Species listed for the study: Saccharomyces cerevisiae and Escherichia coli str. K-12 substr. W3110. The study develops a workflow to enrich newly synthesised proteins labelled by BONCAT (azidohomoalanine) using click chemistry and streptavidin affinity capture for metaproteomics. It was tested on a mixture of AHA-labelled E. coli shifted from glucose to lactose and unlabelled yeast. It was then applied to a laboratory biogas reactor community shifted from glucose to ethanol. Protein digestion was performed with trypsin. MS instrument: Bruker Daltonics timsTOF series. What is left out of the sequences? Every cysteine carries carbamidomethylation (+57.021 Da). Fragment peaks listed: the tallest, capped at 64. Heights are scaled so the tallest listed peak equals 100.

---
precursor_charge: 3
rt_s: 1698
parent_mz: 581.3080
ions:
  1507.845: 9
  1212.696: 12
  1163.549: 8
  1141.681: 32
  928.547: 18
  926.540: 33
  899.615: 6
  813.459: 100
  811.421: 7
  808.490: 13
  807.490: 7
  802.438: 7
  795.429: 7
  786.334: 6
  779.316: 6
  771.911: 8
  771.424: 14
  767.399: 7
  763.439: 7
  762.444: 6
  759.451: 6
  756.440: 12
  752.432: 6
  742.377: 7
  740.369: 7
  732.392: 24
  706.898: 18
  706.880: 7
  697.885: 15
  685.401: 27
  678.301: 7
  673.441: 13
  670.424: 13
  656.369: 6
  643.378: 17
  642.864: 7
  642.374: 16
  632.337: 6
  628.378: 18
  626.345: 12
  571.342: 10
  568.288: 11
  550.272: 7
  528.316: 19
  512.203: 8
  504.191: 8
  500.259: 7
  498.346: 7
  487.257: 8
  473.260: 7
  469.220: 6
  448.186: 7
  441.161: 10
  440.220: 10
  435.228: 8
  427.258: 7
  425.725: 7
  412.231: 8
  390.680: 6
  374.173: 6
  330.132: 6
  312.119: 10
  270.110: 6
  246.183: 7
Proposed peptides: {"EAEEAASKIGAGPWVVK": "confident, 99%"}
Mods: none; Calculated mass: 1740.9046 Da; Backbone bonds with an ion: 11 of 16; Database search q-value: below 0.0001; Taxon: Escherichia coli; Stretches of unproven order: E1-A2, S7-K8, P13-V15, V16-K17
Annotation: y(2) (246.183); b(3)-H2O (312.119); b(3) (330.132); b(4)-H2O (441.161); b(5)-H2O (512.203); y(11)++ (571.342); y(5) (628.378); y(13)++ (642.374); y(6) (685.401); y(14)-H2O++ (697.885); y(14)++ (706.898); b(15)-NH3++ (740.369); y(7) (756.440); y(15)++ (771.424); y(8) (813.459); y(9) (926.540); y(11) (1141.681); y(12) (1212.696)